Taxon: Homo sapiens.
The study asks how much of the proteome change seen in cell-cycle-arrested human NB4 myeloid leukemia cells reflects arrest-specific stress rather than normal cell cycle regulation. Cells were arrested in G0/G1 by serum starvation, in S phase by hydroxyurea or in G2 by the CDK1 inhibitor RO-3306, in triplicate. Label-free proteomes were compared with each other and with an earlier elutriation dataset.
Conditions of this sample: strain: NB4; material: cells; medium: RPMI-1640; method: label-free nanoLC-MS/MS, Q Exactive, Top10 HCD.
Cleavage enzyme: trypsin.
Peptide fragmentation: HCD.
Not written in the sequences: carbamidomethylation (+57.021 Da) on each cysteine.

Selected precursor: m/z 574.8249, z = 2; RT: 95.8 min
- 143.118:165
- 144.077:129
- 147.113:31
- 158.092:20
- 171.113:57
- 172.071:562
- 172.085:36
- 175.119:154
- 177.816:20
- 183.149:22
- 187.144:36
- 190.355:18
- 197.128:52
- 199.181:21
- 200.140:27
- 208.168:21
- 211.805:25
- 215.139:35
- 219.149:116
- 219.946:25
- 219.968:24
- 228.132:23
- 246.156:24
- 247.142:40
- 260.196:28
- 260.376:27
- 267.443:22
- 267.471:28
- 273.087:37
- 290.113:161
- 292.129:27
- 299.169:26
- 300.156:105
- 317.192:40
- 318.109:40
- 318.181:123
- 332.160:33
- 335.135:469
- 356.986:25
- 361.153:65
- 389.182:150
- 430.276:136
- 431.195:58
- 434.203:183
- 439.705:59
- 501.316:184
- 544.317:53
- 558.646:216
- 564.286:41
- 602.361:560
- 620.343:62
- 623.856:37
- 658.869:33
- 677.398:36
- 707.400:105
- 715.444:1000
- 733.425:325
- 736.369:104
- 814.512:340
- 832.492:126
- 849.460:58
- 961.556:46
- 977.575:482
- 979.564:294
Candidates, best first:
  [Carbamyl]-QYVLTALAAR: 99%
Mods: carbamylation on the N-terminus
Theoretical neutral mass: 1147.6350 Da
Error: +0.3 ppm
Organism: Homo sapiens
Precursor neutral mass: 1147.635 Da
Residues the ladder does not order: none
Explained peaks: a1 = 144.077 | y1-NH3 = 158.092 | b1 = 172.071 | y1 = 175.119 | int LT-CO = 187.144 | int LT-H2O = 197.128 | int LT = 215.139 | y2 = 246.156 | y3 = 317.192 | b2-NH3 = 318.109 | b2 = 335.135 | y4 = 430.276 | b3 = 434.203 | y5 = 501.316 | y6 = 602.361 | y7 = 715.444 | y8 = 814.512 | y9 = 977.575